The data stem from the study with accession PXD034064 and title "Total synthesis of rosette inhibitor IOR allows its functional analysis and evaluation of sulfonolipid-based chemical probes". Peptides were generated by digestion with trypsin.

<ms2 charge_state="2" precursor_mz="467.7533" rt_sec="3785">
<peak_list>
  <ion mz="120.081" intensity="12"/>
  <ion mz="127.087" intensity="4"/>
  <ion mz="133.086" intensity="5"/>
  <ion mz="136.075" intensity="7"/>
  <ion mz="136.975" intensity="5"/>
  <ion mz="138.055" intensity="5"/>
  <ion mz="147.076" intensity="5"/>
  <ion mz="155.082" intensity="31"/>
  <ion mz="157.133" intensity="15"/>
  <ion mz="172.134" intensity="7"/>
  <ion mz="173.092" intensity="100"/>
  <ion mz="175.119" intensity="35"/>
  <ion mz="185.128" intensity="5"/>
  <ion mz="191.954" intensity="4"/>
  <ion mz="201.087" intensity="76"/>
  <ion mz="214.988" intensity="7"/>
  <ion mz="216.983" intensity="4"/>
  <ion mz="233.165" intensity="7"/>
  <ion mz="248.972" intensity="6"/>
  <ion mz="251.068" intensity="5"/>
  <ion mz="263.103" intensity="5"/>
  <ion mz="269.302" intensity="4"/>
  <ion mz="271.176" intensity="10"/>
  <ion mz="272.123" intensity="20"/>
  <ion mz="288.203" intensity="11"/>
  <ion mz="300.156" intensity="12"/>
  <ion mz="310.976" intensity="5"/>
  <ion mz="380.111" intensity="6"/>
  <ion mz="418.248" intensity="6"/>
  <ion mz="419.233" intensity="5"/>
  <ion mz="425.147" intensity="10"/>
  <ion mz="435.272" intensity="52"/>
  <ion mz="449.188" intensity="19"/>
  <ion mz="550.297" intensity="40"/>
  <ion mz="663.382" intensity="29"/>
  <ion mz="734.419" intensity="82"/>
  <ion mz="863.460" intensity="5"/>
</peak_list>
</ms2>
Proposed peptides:
* AEALDFLR, probability 99%
Modifications: none
Precursor error: +0.1 ppm
Cleavages seen: 7 of 7
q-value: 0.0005
Annotation:
120.081  Imm-F
157.133  AL-CO internal
173.092  a2
175.119  y1
185.128  AL internal
201.087  b2
263.103  DF internal
271.176  y2-NH3
272.123  b3
288.203  y2
300.156  ALD internal
418.248  y3-NH3
435.272  y3
550.297  y4
663.382  y5
734.419  y6
863.460  y7